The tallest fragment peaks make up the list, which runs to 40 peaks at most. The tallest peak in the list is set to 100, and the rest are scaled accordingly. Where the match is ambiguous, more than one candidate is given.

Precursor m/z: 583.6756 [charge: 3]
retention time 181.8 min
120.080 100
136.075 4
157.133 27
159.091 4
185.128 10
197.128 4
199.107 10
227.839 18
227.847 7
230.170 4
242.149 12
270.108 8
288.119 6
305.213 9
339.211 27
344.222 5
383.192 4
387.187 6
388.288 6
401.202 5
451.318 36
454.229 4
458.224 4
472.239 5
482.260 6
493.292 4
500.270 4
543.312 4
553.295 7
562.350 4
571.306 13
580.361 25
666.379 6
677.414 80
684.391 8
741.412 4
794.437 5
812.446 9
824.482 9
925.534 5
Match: ALGTEVIQLFPEK[+304.2071]
Conf.: firm
Other contenders: n/a
Elemental formula: C75[13C]7H134N16[15N]2O23 | Calculated mass: 1748.0045 Da | Precursor mass error: +0.3 ppm | Cleavages seen: 10 of 12 | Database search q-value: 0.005 | Source protein: Apoptosis-inducing factor 1, mitochondrial (AIFM1, O95831) | Protein positions: 325-337 | Taxon: Homo sapiens | Order not shown by the fragments: A1-L2, T4-E5
Identified fragments: Imm-F = 120.080, a2 = 157.133, b2 = 185.128, b3 = 242.149, int(GTE-H2O) = 270.108, int(GTE) = 288.119, whole tag = 305.213, y3^2 = 339.211, int(GTEV) = 387.187, int(LGTE) = 401.202, y1 = 451.318, b5-H2O = 454.229, b5 = 472.239, a6 = 543.312, b6-H2O = 553.295, y2-H2O = 562.350, b6 = 571.306, y2 = 580.361, b7-H2O = 666.379, y3 = 677.414, b7 = 684.391, b8-H2O = 794.437, b8 = 812.446, y4 = 824.482, b9 = 925.534

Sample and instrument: The biological source of the sample is Homo sapiens. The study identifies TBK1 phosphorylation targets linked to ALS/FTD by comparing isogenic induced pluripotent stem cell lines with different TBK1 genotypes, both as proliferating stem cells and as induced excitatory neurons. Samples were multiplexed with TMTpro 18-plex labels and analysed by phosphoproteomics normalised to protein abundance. Digest: trypsin. These are HCD spectra.